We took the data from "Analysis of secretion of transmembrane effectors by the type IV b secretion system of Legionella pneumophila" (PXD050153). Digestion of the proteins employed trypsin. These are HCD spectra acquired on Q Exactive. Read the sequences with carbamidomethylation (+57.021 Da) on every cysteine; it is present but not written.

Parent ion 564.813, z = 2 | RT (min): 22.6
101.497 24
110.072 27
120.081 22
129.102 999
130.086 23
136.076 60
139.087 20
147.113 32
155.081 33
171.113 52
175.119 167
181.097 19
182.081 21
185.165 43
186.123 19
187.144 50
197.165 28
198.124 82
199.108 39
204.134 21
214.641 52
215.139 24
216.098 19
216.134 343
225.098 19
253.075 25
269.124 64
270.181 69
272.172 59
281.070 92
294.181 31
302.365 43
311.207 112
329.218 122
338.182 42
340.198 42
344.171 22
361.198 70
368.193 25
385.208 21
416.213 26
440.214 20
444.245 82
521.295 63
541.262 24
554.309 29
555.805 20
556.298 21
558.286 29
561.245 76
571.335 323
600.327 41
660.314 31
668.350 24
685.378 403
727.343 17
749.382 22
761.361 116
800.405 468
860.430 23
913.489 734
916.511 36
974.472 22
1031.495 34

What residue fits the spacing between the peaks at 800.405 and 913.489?
The match is leucine or isoleucine (L/I): gap 113.084, residue mass 113.084.

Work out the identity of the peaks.
175.119 = y1; 361.198 = y2; 571.335 = y4; 685.378 = y5; 800.405 = y6; 913.489 = y7; 521.295 = y8^2+; 216.134 = b2; 329.218 = b3; 444.245 = b4; 558.286 = b5; 344.171 = y2-NH3; 554.309 = y4-NH3; 668.350 = y5-NH3; 198.124 = b2-H2O; 199.108 = b2-NH3; 311.207 = b3-H2O; 541.262 = b5-NH3; 555.805 = precursor-H2O^2+; 556.298 = precursor-NH3^2+; 440.214 = int(LDNP)

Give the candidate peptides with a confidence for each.
SKLDNPIWR
Estimated confidence: near certain, 99%

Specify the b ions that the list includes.
b2, b3, b4 and b5.

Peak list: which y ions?
y1, y2, y4, y5, y6, y7 and y8.